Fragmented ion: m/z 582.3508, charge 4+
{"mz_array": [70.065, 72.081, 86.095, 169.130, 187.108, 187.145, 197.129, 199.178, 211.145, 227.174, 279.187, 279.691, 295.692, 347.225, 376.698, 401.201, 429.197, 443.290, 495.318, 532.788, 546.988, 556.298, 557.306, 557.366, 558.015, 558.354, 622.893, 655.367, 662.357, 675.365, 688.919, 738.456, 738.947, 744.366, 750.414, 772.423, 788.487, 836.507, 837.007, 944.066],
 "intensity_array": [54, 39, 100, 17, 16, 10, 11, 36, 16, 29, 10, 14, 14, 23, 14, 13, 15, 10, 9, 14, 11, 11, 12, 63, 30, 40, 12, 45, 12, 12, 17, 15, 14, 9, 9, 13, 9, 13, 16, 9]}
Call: LIDVDVPVVGGHAGITILPLLSK
Assignment confidence: 90%
Mods: none
Monoisotopic mass: 2325.3672 Da
Precursor mass error: +3.0 ppm
Matched intensity: 74%
Cleavages seen: 8 of 22
From protein: Malate dehydrogenase (L484_015952, W9QNR6)
Stretches of unproven order: D3-D5, P7-V8, G10-T16, P19-L20, L21-K23
Peaks accounted for: 70.065 is Imm-P; 72.081 is Imm-V; 86.095 is Imm-L/I; 197.129 is int VP; 199.178 is a2; 211.145 is int LP; 227.174 is b2; 279.187 is y5 2+; 347.225 is y3; 429.197 is int DVDV; 443.290 is y4-NH3; 556.298 is b5; 557.366 is y5; 558.015 is y17 3+; 558.354 is y17 3+ iso1; 622.893 is y12-H2O 2+; 655.367 is b6; 688.919 is y14 2+; 738.456 is y15 2+; 772.423 is b16 2+; 836.507 is y17 2+; 837.007 is y17 2+ iso1

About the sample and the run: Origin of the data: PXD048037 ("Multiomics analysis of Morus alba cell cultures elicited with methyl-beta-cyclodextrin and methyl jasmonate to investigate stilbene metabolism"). Taxon: Morus alba. Lyophilized cells washed, phenol protein extraction, methanol/ammonium acetate precipitation, trypsin digestion, C18 cleanup; Agilent 1290 UHPLC with AdvanceBio Peptide mapping column, 3-40% ACN gradient, 6550 iFunnel Q-TOF, Auto MS/MS top 20, label-free. Sample conditions: material: suspension culture cells; extract: total protein, phenol extraction, tryptic digest; time: 72 h. Cleavage enzyme: trypsin. Setup: 6550 iFunnel Q-TOF LC/MS, CID.